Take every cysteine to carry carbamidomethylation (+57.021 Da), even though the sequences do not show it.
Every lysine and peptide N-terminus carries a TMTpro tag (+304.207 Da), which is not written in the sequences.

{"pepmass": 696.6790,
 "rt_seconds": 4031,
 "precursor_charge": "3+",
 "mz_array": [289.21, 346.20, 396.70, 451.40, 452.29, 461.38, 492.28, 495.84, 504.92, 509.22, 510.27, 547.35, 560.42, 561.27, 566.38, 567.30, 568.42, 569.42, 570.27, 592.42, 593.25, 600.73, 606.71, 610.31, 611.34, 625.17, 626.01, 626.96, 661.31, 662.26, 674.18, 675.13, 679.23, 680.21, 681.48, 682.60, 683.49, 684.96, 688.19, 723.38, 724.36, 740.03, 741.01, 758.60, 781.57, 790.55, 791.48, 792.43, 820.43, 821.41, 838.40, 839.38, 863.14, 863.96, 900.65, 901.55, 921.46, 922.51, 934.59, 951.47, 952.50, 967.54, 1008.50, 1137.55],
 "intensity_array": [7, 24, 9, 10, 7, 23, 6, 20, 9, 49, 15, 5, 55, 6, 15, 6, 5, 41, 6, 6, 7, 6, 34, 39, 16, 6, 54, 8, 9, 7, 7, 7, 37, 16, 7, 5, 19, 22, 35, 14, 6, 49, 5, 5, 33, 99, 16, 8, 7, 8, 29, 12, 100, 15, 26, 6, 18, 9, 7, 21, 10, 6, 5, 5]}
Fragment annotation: y2 (289.21), y3 (346.20), y4 (509.22), y5 (610.31), y6 (723.38), y7 (838.40), y8 (951.47), b2 (566.38), b4 (792.43), b4^2 (396.70), b5 (921.46), b5^2 (461.38), b6 (1008.50), b6^2 (504.92), b7 (1137.55), b7^2 (569.42), b8^2 (626.01), b9^2 (683.49), b10^2 (740.03), b11^2 (790.55), b13^2 (900.65), y4-NH3 (492.28), y5-NH3 (593.25), y7-H2O (820.43), y7-NH3 (821.41), b7-H2O^2 (560.42), b11-H2O^2 (781.57), b12-H2O^2 (863.14), y4+i (510.27), b2+i (567.30), y5+i (611.34), y6+i (724.36), y7+i (839.38), b5+i (922.51), y8+i (952.50)
Potential peptides:
* FNPEESELDLTYGNR (99%)
PTMs: only the fixed ones | Chemical formula: C85[13C]7H139N21[15N]2O32 | Precursor error: +0.9 ppm | Matched intensity: 72% | Bond coverage: 11 of 14 | Precursor neutral mass: 2087.015 Da | Residues the ladder does not order: F1-N2, P3-E4, N14-R15

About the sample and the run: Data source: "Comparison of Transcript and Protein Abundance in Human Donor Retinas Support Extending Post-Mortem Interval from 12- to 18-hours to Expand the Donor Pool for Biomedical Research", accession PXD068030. Organism of origin: Homo sapiens. The sample: material: retina (macular punch inferior to fovea); mixed in multiplex: post-mortem interval 12 h and 18 h, 7 donors; fraction: high pH fraction 20% acetonitrile. The digest was prepared with trypsin. MS instrument: Orbitrap Eclipse | fragmentation: CID. Fragments were measured at unit resolution, so match them within 0.5 m/z.